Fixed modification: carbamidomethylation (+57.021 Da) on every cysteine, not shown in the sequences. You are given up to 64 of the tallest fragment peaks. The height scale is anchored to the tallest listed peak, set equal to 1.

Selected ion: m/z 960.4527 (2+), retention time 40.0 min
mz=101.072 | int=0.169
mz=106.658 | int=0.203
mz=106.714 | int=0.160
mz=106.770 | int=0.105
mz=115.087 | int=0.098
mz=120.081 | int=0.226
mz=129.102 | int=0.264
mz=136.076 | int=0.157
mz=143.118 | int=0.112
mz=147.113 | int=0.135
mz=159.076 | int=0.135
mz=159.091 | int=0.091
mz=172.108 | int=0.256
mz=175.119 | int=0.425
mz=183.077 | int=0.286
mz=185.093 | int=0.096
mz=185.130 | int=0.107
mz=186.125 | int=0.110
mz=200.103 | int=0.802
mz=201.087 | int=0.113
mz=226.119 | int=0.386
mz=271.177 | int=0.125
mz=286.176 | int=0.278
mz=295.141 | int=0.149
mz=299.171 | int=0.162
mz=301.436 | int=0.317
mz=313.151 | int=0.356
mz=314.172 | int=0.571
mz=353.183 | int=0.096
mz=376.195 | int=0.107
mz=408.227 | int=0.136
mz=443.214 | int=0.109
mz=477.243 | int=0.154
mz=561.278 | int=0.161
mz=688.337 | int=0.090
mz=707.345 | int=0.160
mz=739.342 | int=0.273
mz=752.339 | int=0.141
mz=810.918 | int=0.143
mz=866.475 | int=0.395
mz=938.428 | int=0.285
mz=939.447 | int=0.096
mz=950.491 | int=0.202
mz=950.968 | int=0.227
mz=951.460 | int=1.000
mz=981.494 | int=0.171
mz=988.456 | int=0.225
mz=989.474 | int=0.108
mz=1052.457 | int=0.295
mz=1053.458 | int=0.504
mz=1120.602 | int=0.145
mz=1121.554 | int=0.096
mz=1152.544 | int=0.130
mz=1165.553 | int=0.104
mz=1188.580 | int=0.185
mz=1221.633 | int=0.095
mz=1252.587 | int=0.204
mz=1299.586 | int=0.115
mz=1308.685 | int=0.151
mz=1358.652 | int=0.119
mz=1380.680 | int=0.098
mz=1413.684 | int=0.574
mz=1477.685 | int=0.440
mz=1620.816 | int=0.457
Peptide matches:
1) [Acetyl]-SALEPQSINWQM[Oxidation]TSNR, probability 99%
Theoretical neutral mass: 1918.8843 Da | Explained intensity: 47% | Protein's organism: Equus caballus
What each peak is: 101.072 imm Q | 159.091 imm W | 175.119 y1 | 183.077 b2-H2O | 201.087 b2 | 286.176 a3 | 295.141 PQS-H2O internal | 313.151 PQS internal | 314.172 b3 | 376.195 y3 | 443.214 b4 | 477.243 y4 | 688.337 y6-CH4SO | 707.345 y12-CH4SO 2+ | 739.342 y12 2+ | 752.339 y6 | 938.428 y7 | 951.460 precursor-H2O 2+ | 988.456 y8-CH4SO | 1052.457 y8 | 1165.553 y9 | 1188.580 y10-CH4SO | 1252.587 y10 | 1413.684 y12-CH4SO | 1477.685 y12

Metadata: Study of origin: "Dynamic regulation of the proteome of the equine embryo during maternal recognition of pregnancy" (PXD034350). The sample derives from Equus caballus. Protease for the digest: trypsin. Instrument: Q Exactive HF, HCD.